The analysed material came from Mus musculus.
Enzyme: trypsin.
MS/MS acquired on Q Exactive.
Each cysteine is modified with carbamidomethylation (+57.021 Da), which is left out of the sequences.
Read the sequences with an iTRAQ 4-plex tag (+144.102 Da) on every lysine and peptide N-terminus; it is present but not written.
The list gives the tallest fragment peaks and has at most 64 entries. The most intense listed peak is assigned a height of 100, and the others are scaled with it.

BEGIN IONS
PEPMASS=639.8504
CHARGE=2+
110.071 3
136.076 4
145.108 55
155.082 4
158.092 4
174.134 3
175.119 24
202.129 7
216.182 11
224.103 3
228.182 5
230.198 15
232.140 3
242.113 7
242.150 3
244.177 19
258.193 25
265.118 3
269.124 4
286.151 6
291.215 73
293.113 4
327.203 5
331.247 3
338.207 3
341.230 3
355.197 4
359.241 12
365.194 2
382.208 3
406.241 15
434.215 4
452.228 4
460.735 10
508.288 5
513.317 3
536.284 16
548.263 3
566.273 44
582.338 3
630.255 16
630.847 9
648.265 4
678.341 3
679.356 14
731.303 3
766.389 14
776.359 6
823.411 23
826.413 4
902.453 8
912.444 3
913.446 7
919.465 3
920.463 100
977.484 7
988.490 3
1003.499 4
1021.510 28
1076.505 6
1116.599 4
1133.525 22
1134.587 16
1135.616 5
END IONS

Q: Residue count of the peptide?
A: A total of 9 residues.

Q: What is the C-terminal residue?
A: Lysine, written K.

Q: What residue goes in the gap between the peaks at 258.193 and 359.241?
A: The spacing comes out at 101.048. That corresponds to threonine (T), residue mass 101.048.

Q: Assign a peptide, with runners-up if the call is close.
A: LTPGSICDK (99%)

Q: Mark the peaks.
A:
y1	291.22
y2	406.24
y3	566.27
y4	679.36
y5	766.39
y6	823.41
y7	920.46
y7²⁺	460.74
y8	1021.51
b1	258.19
b2	359.24
b4	513.32
b8	988.49
y3-H2O	548.26
y7-H2O	902.45
y8-H2O	1003.50
b2-H2O	341.23
b5-H2O	582.34
a1	230.20
a2	331.25
prec-H2O²⁺	630.85
int. PG	155.08
int. PGS-H2O	224.10
int. PGS	242.11
int. PGSI	355.20
int. PGSICD	630.26
cleaved tag	145.11

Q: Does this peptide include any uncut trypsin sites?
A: Zero.

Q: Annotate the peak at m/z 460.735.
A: At m/z 460.735 the ion is y7²⁺, which denotes the last 7 residues (PGSICDK), charge 2+.

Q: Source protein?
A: Adam6 protein (Adam6a, Q32NZ3), residues 452 to 460; number of other genes with the same peptide: 1.

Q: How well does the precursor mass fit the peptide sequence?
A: The m/z calculates to 639.8519, so the error is -2.4 ppm.